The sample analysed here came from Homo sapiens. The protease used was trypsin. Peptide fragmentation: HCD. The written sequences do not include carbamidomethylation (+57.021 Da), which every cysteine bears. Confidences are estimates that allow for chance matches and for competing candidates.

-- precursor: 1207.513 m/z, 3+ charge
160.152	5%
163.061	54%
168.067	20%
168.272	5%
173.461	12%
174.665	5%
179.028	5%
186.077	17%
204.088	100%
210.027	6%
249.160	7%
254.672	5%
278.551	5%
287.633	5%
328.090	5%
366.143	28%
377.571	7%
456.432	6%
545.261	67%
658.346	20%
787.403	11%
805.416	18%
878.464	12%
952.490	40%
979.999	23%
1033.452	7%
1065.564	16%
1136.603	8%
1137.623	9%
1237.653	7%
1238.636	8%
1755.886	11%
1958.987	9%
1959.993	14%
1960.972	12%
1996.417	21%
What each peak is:
ion	m/z
HexNAc-2H2O oxonium	168.067
HexNAc-H2O oxonium	186.077
HexNAc oxonium	204.088
a2	249.160
HexHexNAc oxonium	366.143
y5	545.261
y6	658.346
b8-NH3	787.403
y7	805.416
Y0²⁺	878.464
y8	952.490
Y1²⁺	979.999
y9	1065.564
y10	1136.603
y11	1237.653
Y0	1755.886
Y1	1958.987
Y1 isotope	1959.993
Potential peptides:
  YLGN(+1864.63)ATAIFFLPDEGK (probable, 90%)
Modifications: an N-glycan of composition HexNAc2Hex9 on N4 | Elemental formula: C153H238N20O79 | Intensity explained: 70% | Source protein: Alpha-1-antitrypsin (SERPINA1, P01009) | Location: 268-283 | Observed mass: 3619.517 Da